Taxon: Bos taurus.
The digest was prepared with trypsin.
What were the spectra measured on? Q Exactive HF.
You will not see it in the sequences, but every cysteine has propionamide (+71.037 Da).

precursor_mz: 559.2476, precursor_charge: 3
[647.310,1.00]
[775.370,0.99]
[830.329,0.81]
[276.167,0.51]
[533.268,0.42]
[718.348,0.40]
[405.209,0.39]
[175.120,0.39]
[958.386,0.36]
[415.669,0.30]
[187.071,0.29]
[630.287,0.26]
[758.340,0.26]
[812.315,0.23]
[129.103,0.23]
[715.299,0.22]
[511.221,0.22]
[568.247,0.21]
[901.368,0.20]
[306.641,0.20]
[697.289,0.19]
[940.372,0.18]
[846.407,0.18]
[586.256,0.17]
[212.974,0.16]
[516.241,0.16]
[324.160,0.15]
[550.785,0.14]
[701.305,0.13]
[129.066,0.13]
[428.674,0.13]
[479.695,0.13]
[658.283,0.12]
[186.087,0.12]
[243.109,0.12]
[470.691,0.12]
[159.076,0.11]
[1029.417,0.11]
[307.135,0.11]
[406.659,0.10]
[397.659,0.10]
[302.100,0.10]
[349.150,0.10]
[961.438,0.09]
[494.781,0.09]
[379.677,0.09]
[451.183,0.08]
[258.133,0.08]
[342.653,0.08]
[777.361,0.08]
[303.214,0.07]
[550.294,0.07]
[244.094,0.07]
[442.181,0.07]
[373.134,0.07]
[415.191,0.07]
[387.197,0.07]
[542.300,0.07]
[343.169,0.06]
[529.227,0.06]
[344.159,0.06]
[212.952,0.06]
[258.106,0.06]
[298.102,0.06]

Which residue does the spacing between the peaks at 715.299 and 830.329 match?
The observed gap, 115.030, agrees with the residue mass of aspartate (D), 115.027.

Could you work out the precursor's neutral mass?
It comes to 1674.721 Da, via (m/z − 1.00728) × 3.

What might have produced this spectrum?
EGRGEGEDAGANQETR, near certain

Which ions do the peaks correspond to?
647.31  y5
775.37  y7
830.33  b8
276.17  y2
533.27  y4
718.35  y6
405.21  y3
175.12  y1
958.39  b10
415.67  b8²⁺
187.07  b2
630.29  y5-NH3
758.34  y7-NH3
812.32  b8-H2O
715.30  b7
511.22  b5-H2O
568.25  b6-H2O
901.37  b9
697.29  b7-H2O
940.37  b10-H2O
846.41  y8
586.26  b6
516.24  y4-NH3
324.16  y5²⁺
129.07  int(AG)
479.70  b10²⁺
658.28  y13-H2O²⁺
186.09  int(AN)
243.11  int(NQ)
470.69  b10-H2O²⁺
159.08  a2
1029.42  b11
406.66  b8-H2O²⁺
302.10  int(GED)
349.15  b7-H2O²⁺
961.44  y9
379.68  y7-NH3²⁺
451.18  b9²⁺
258.13  y4-H2O²⁺
244.09  int(GEG)
442.18  b9-H2O²⁺
373.13  int(GEGE)
415.19  y8-NH3²⁺
387.20  y3-H2O
343.17  b3
258.11  int(QE)

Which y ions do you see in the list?
y1, y2, y3, y4, y5, y6, y7, y8 and y9.